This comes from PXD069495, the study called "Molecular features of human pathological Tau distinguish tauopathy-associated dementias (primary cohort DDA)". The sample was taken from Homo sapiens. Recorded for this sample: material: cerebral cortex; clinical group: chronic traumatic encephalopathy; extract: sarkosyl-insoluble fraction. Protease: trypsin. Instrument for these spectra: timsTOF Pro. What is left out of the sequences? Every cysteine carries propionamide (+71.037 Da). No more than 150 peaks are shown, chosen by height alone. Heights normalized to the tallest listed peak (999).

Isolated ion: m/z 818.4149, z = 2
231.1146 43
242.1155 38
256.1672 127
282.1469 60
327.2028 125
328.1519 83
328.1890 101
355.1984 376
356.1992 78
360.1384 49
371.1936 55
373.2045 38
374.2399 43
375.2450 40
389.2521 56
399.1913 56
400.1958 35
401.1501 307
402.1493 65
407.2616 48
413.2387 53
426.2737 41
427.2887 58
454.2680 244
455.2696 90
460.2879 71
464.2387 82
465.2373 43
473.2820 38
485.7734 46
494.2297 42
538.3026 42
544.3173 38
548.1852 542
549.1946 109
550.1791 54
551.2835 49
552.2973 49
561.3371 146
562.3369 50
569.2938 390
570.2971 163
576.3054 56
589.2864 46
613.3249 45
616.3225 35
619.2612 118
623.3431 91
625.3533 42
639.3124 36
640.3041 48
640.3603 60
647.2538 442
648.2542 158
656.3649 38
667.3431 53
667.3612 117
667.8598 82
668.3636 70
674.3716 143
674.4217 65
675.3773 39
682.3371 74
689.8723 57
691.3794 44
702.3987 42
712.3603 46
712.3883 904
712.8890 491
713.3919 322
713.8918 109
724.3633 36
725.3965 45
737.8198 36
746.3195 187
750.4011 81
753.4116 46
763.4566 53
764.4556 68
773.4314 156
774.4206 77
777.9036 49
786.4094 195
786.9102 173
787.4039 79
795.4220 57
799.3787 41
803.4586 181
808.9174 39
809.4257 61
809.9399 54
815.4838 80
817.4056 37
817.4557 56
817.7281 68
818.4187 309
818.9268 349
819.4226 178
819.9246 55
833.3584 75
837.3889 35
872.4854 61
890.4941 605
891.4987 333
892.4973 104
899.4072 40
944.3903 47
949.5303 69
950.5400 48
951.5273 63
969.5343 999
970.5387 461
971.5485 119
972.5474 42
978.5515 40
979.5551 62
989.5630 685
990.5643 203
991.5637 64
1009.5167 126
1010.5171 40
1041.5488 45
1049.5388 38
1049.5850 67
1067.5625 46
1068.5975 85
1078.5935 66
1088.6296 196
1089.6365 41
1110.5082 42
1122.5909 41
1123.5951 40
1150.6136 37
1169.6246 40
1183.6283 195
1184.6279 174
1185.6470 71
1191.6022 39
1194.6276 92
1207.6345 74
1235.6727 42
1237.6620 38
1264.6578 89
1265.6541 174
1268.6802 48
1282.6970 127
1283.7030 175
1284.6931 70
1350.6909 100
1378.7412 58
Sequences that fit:
  [Formyl]-CVDMVVSELTATIR: likely
Precursor neutral mass: 1634.815 Da
Explained peaks:
* 389.2521 = y3
* 460.2879 = y4
* 544.3173 = y5-17
* 548.1852 = b4
* 561.3371 = y5
* 562.3369 = y5 isotope
* 619.2612 = a5
* 647.2538 = b5
* 648.2542 = b5 isotope
* 674.4217 = y6
* 746.3195 = b6
* 803.4586 = y7
* 833.3584 = b7
* 872.4854 = y8-18
* 890.4941 = y8
* 891.4987 = y8 isotope
* 892.4973 = y8 2nd isotope
* 944.3903 = b8-18
* 989.5630 = y9
* 990.5643 = y9 isotope
* 991.5637 = y9 2nd isotope
* 1088.6296 = y10
* 1089.6365 = y10 isotope